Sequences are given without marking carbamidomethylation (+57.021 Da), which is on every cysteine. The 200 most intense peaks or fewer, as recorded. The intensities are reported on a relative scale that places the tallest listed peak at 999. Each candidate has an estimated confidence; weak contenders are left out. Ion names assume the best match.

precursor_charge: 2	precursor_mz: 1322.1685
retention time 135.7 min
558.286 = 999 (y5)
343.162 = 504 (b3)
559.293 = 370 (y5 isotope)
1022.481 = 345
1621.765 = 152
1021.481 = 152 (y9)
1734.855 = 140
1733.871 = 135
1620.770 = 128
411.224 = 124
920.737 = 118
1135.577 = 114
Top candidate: LNDLVEQVLGDVDVIGFCVPANEK
Certainty: 60%
Other possibilities: other (40%)
Neutral mass: 2642.322 Da

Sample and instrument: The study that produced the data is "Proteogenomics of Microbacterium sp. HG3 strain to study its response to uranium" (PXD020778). The sample was obtained from Microbacterium sp. Proteolytic enzyme: trypsin. Instrument for these spectra: Q Exactive HF.